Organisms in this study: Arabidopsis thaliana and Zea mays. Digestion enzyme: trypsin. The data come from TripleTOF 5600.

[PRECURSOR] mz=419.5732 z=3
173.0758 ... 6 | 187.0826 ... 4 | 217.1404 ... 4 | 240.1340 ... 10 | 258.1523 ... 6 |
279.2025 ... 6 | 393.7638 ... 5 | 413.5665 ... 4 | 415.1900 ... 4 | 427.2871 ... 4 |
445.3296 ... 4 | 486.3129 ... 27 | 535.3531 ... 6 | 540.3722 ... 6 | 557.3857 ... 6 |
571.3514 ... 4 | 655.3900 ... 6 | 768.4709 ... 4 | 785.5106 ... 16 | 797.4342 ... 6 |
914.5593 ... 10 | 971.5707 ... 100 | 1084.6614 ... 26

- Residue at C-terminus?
  It is arginine (R).

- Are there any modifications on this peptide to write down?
  No.

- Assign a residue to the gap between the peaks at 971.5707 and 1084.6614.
  Observed 113.0907, residue mass 113.0841, matched to leucine or isoleucine (L/I).

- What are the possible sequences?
  DGLGELDILRR
Confidence: 99%

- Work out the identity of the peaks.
  y4 (557.3857); y4²⁺ (279.2025); y6 (785.5106); y7 (914.5593); y8 (971.5707); y9 (1084.6614); y10²⁺ (571.3514); y3-NH3 (427.2871); y4-NH3 (540.3722); y5-NH3 (655.3900); y6-NH3 (768.4709); a3 (258.1523); prec-H2O³⁺ (413.5665); internal GELD (415.1900)